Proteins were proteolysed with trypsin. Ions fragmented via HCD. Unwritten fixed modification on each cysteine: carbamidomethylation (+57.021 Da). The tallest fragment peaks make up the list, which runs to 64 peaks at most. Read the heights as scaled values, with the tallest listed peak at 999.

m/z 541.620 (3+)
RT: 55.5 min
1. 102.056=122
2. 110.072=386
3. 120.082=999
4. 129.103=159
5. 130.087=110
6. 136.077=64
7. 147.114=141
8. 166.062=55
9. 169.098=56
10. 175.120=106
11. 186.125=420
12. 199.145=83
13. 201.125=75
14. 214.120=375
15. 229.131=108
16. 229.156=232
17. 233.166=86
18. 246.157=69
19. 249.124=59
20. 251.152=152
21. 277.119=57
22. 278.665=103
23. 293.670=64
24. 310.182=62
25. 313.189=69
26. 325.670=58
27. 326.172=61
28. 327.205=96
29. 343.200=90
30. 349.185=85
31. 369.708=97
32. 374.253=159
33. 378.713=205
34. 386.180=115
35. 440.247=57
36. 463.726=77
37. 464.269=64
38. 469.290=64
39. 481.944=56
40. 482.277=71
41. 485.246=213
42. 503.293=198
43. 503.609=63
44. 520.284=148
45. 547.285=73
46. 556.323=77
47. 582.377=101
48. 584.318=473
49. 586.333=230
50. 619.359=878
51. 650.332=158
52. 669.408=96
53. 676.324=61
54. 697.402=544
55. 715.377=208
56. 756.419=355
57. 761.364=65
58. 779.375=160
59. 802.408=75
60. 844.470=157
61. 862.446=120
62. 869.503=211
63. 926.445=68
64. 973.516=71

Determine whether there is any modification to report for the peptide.
Yes. Modification list: oxidation on M9.

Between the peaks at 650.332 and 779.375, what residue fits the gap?
Gap: 129.043 | Match: glutamate (E) | Residue mass: 129.043

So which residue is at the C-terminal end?
Lysine (K)

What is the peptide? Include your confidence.
DNRVVLFEM[Oxidation]EARK, 99%

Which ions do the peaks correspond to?
y1+ = 147.11 | y3+ = 374.25 | y4+ = 503.29 | y5+ = 650.33 | y5++ = 325.67 | y6+ = 779.38 | y7+ = 926.45 | y7++ = 463.73 | b3+ = 386.18 | b4+ = 485.25 | b5+ = 584.32 | b6+ = 697.40 | b7+ = 844.47 | b8+ = 973.52 | y1-H2O+ = 129.10 | y1-NH3+ = 130.09 | y5-CH4SO+ = 586.33 | y5-CH4SO++ = 293.67 | y6-CH4SO+ = 715.38 | y6-H2O+ = 761.36 | y7-CH4SO+ = 862.45 | a5+ = 556.32 | a6+ = 669.41 | p-CH4SO+++ = 520.28 | internal NRVV = 469.29 | Imm-E = 102.06 | Imm-F = 120.08